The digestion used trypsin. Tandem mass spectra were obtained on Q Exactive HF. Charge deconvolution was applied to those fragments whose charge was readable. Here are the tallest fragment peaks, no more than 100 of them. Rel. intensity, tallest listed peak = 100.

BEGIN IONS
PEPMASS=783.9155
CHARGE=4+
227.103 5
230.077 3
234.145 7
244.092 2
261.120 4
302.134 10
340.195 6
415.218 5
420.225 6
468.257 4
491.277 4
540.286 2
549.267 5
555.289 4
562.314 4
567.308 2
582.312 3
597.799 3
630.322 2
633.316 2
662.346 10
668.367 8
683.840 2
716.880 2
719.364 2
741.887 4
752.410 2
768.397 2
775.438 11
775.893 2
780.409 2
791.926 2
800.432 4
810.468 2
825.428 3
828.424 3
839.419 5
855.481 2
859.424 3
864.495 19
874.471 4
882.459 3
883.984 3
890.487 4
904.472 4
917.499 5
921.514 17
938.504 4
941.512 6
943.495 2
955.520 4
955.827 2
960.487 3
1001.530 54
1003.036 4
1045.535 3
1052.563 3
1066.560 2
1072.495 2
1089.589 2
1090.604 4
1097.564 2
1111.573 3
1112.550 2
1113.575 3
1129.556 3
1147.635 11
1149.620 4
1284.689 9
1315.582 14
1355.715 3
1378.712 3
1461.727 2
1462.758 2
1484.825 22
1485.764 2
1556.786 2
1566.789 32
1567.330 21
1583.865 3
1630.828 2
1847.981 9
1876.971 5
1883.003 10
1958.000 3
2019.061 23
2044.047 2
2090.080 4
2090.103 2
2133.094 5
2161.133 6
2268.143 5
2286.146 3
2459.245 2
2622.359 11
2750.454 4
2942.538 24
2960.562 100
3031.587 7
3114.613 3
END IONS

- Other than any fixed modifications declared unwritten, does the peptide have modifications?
  No modifications to list.

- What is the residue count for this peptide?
  31 amino acid residues.

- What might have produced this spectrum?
  TAPNKFEALAAHDAIVQAHGSLNTLAGSLSK
Conf.: high, 99%

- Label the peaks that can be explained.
  y29 2960.562; y20-NH3++ 1001.530; y29-H2O 2942.538; y20 2019.061; y12 1147.635; y13 1284.689; y2 234.145; y30 3031.587; y22 2161.133; y19++ 941.512; internal PNK 340.195; y9 890.487; y26+++ 874.471; y11 1090.604; y6 562.314; y5 491.277; b22-NH3++ 1113.575; b8 859.424; y21++ 1045.535; y18++ 883.984; b16++ 825.428; y14 1355.715; b15++ 775.893; y16++ 791.926; b11-NH3 1097.564; b13++ 683.840; y21 2090.103; b14++ 719.364
Looks chimeric with: TAEIKPAVNQIEAHPYLQQPELLEWSK, 4+, precursor 783.91. Ions: b3 302.134; b4 415.218; y3 420.225; y4 549.267; y5 662.346; y6 775.438; b8 810.468; y7 904.472; b10 1052.563